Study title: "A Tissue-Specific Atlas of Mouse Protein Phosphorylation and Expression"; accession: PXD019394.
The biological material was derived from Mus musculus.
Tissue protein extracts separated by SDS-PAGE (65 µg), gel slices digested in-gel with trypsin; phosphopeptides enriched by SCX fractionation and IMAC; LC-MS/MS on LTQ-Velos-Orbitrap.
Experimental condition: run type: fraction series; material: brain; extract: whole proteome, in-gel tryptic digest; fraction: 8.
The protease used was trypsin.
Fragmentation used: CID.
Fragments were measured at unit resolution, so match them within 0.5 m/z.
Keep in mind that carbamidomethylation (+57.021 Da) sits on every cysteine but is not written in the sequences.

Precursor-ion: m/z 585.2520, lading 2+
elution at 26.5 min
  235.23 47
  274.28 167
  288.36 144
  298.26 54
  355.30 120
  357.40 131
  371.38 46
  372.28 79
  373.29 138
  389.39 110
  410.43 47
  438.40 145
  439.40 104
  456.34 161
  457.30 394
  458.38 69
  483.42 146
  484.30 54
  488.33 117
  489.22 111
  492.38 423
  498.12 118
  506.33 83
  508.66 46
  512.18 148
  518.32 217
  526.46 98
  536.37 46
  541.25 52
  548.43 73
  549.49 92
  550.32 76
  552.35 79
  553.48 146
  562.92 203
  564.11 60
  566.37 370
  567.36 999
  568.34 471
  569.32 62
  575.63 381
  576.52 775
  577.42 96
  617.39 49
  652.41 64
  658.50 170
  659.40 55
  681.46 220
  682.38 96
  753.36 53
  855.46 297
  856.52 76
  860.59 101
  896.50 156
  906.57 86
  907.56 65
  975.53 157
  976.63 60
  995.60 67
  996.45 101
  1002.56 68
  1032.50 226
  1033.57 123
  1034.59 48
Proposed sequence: HGDEWGEPSR - 0.95
Elemental formula: C49H68N16O18
Calculated mass: 1168.4897 Da
Precursor error: -0.3 ppm
Bond coverage: 4 of 9
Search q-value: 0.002
From protein: Putative E3 ubiquitin-protein ligase UNKL (Unkl, Q5FWH2)
Protein positions: 254-263
Organism: Mus musculus
Identified fragments:
  235.23 47 ?
  274.28 167 ?
  288.36 144 ?
  298.26 54 ?
  355.30 120 ?
  357.40 131 ?
  371.38 46 ?
  372.28 79 ?
  373.29 138 ?
  389.39 110 ?
  410.43 47 ?
  438.40 145 ?
  439.40 104 ?
  456.34 161 ?
  457.30 394 ?
  458.38 69 ?
  483.42 146 ?
  484.30 54 ?
  488.33 117 y4
  489.22 111 ?
  492.38 423 ?
  498.12 118 ?
  506.33 83 ?
  508.66 46 ?
  512.18 148 ?
  518.32 217 ?
  526.46 98 ?
  536.37 46 ?
  541.25 52 ?
  548.43 73 ?
  549.49 92 ?
  550.32 76 ?
  552.35 79 ?
  553.48 146 ?
  562.92 203 ?
  564.11 60 ?
  566.37 370 ?
  567.36 999 ?
  568.34 471 ?
  569.32 62 ?
  575.63 381 ?
  576.52 775 prec-H2O++
  577.42 96 ?
  617.39 49 ?
  652.41 64 ?
  658.50 170 ?
  659.40 55 ?
  681.46 220 ?
  682.38 96 ?
  753.36 53 ?
  855.46 297 ?
  856.52 76 ?
  860.59 101 y7
  896.50 156 ?
  906.57 86 ?
  907.56 65 ?
  975.53 157 y8
  976.63 60 y8 isotope
  995.60 67 ?
  996.45 101 ?
  1002.56 68 ?
  1032.50 226 y9
  1033.57 123 y9 isotope
  1034.59 48 ?